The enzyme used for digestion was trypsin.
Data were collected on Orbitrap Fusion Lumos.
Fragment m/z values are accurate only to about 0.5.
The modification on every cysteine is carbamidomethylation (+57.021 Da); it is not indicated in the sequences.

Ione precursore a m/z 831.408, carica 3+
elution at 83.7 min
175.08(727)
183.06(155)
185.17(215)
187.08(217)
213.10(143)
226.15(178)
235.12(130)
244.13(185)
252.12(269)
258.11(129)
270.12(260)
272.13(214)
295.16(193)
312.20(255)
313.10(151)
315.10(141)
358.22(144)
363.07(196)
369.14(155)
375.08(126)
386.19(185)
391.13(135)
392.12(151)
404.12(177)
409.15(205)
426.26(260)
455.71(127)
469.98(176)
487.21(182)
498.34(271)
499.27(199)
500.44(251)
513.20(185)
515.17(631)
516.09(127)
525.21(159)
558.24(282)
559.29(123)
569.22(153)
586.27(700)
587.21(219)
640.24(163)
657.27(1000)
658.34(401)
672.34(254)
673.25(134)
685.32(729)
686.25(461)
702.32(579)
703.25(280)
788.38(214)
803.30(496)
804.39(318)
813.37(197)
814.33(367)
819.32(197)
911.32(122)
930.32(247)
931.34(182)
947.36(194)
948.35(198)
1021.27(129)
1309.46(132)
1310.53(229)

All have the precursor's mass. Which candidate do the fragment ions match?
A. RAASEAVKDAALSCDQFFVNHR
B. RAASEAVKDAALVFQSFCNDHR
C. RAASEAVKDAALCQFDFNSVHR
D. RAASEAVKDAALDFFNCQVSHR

A, RAASEAVKDAALSCDQFFVNHR. Ion types: b and y; matched: 16 for A, 10 for B, 13 for C and 11 for D.

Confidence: near certain, 99%
Fragment assignments:
- 175.08: y1
- 258.11: b5^2
- 295.16: y2-NH3
- 312.20: y2
- 358.22: a4
- 369.14: b4-NH3
- 386.19: b4
- 409.15: y3-NH3
- 426.26: y3
- 487.21: a5
- 500.44: b10^2
- 515.17: b5
- 516.09: b5 iso1
- 525.21: y4
- 558.24: a6
- 569.22: b6-NH3
- 586.27: b6
- 587.21: b6 iso1
- 672.34: y5
- 673.25: y5 iso1
- 685.32: b7
- 813.37: b8
- 819.32: y6
- 947.36: y7
- 1309.46: y10